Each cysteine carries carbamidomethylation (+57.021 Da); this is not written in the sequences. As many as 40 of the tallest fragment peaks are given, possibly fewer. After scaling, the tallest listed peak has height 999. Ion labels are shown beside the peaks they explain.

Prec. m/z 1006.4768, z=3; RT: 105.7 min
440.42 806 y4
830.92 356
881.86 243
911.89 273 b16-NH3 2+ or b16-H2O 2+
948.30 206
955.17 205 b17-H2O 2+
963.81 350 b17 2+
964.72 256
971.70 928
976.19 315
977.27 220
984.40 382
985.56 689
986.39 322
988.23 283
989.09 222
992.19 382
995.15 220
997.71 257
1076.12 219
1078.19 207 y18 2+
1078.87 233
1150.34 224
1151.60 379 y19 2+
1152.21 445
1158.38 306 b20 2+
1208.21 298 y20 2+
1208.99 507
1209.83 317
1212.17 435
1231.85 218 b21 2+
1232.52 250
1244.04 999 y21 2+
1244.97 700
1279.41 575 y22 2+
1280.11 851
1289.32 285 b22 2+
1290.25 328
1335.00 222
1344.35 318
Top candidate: CGNQAAIM(ox)ELDDTLKYSFLQFDPAPR picked at isotope +1 (55%); alternatively CGNQAAIM(ox)ELDDTLKYSFLQ(deam)FDPAPR (25%); alternatively CGN(deam)QAAIM(ox)ELDDTLKYSFLQFDPAPR (5%)

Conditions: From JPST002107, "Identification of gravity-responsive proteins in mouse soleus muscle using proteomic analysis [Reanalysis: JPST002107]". The biological material was derived from Mus musculus. The digest was prepared with trypsin. Instrument and fragmentation method: LTQ Orbitrap Elite, CID. Fragment m/z values are accurate only to about 0.5.